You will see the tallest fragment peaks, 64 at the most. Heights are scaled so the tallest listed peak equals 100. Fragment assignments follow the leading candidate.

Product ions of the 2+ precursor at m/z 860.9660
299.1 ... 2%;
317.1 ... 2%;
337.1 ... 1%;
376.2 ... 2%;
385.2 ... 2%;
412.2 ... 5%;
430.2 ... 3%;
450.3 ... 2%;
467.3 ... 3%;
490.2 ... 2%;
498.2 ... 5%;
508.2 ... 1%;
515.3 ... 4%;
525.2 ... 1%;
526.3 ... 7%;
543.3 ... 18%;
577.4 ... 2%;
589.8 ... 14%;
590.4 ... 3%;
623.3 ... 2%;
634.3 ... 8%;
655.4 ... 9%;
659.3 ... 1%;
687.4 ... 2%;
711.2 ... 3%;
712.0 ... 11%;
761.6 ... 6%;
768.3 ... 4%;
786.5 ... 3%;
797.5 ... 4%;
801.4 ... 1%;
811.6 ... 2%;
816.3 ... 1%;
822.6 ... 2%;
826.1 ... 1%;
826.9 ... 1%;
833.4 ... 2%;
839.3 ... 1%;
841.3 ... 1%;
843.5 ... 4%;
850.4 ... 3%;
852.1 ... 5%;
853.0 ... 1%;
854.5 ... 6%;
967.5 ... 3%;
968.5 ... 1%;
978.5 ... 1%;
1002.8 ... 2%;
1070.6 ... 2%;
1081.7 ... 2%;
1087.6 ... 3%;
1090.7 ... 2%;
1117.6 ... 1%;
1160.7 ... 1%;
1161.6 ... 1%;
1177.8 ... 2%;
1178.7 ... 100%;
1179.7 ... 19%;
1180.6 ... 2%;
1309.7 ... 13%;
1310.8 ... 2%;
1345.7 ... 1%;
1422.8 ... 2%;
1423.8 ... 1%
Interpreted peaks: 376.2 y1, 577.4 y3, 634.3 y4, 797.5 y5, 854.5 y6, 967.5 y7, 1178.7 y9, 589.8 y9++, 1309.7 y10, 655.4 y10++, 1422.8 y11, 712.0 y11++, 768.3 y12++, 299.1 b3, 412.2 b4, 543.3 b5, 1087.6 b10, 1345.7 b13, 526.3 b5-NH3, 850.4 b8-NH3, 515.3 a5, 852.1 parent-H2O++, 968.5 y7 iso1, 1179.7 y9 iso1, 1310.8 y10 iso1, 1423.8 y11 iso1
Proposed sequence: GQILMPNIGYGSNK[TMT6plex]
ID confidence: 99%
Also possible: none in contention
Precursor mass error: -0.4 ppm; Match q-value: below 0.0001; Source protein: Large ribosomal subunit protein eL32 (RPL32, P62910); Protein positions: 51-64; Protein's organism: Homo sapiens; Measured neutral mass: 1719.917 Da; Residues whose order the peaks leave open: G1-Q2, P6-N7, S12-N13

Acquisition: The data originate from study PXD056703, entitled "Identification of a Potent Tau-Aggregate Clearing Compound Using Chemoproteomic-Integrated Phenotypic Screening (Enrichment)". Derived from Homo sapiens. Recorded for this sample: strain: SH-SY5Y; material: cell lysate; extract: streptavidin enrichment of probe-labelled proteins. Digestion of the proteins employed trypsin. The spectra come from Orbitrap Fusion Lumos, and fragmentation was by CID. Expect fragment mass errors of up to 0.5 m/z.